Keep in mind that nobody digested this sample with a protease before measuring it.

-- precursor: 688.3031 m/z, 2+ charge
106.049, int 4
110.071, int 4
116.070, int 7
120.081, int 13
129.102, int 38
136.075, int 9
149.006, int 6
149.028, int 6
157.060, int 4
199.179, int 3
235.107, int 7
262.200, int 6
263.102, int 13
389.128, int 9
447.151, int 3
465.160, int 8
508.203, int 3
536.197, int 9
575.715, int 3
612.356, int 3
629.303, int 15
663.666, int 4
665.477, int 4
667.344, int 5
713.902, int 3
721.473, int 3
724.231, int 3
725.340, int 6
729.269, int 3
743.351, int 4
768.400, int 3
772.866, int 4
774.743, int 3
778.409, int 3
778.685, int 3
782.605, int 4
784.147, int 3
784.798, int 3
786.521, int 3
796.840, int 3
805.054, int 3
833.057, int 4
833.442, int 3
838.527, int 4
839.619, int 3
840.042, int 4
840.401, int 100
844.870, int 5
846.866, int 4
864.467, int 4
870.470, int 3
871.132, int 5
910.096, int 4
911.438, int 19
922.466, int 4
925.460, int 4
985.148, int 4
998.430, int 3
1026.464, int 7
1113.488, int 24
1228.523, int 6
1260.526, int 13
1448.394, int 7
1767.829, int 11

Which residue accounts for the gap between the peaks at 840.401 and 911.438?
Peak-to-peak difference 71.037; matches alanine (A), residue mass 71.037.

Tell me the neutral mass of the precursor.
The neutral mass is 1374.592 Da, from (m/z − 1.00728) × 2.

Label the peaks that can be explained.
116.070 [y1] | 120.081 [immonium F] | 235.107 [a2] | 263.102 [b2] | 389.128 [int(DSDA)] | 447.151 [b4-H2O] | 465.160 [b4] | 508.203 [a5] | 536.197 [b5] | 629.303 [y5] | 725.340 [y6-H2O] | 743.351 [y6] | 840.401 [y7] | 911.438 [y8] | 1026.464 [y9] | 1113.488 [y10] | 1228.523 [y11] | 1260.526 [b11]

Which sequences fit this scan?
FDSDAPNPRMEP, probability 99%

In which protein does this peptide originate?
BOLA class I histocompatibility antigen, alpha chain BL3-6 (P13752), residues 57 to 68 (not unique: other genes encoding it, 33).

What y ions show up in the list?
y1, y5, y6, y7, y8, y9, y10 and y11.

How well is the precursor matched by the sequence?
The calculated m/z comes out at 688.3010, for an error of +3.1 ppm.

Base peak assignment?
m/z 840.401, ion y7, the last 7 residues (PNPRMEP), charge 1+.